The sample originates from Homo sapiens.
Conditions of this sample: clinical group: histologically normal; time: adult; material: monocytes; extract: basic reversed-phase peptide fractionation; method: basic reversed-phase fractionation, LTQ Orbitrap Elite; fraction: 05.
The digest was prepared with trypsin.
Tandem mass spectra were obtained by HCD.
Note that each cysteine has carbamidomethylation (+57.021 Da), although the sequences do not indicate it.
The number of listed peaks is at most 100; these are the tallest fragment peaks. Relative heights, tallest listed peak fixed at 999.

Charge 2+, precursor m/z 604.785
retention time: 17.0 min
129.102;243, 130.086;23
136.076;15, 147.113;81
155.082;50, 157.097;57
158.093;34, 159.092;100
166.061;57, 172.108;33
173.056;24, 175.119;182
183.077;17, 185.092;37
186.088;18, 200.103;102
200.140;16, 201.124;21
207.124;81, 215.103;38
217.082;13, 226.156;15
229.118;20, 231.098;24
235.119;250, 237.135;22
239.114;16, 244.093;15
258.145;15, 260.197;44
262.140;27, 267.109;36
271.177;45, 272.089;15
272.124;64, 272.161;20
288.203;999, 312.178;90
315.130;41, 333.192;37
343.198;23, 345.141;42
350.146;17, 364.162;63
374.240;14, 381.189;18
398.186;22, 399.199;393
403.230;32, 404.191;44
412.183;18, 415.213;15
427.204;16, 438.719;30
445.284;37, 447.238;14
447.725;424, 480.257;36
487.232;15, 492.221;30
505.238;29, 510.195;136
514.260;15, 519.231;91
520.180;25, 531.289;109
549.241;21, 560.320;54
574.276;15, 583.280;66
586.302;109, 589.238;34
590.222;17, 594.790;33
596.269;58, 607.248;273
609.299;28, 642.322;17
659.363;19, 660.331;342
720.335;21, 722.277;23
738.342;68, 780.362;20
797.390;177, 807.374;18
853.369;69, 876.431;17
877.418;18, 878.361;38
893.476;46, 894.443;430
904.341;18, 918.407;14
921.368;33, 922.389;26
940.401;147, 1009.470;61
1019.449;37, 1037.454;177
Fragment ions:
mz,ion
175.12,y1 +R
288.20,y2 +I
403.23,y3 +D
531.29,y4 +Q
660.33,y5 +E
797.39,y6 +H
399.20,y6^2
894.44,y7 +P
447.73,y7^2
1009.47,y8 +D
505.24,y8^2
200.10,b2 +[Carbamyl]-GV
315.13,b3 +D
412.18,b4 +P
549.24,b5 +H
921.37,b8 +EQD
158.09,y1-17
271.18,y2-17
514.26,y4-17
642.32,y5-18
780.36,y6-17
876.43,y7-18
877.42,y7-17
438.72,y7-18^2
904.34,b8-17
172.11,a2
596.27,parent-17^2
201.12,int. DI-28
207.12,int. PH-28
215.10,int. VD
229.12,int. DI
235.12,int. PH
239.11,int. HE-28
244.09,int. QD
267.11,int. HE
350.15,int. DPH
364.16,int. PHE
492.22,int. PHEQ
510.20,int. HEQD
607.25,int. PHEQD
720.34,int. PHEQDI
Candidate: [Carbamyl]-GVDPHEQDIR (confidence 0.99)
Theoretical neutral mass: 1207.5582 Da; Matched intensity: 65%; Backbone bonds with an ion: 8 of 9; Order not fixed by the main ion series: G1-V2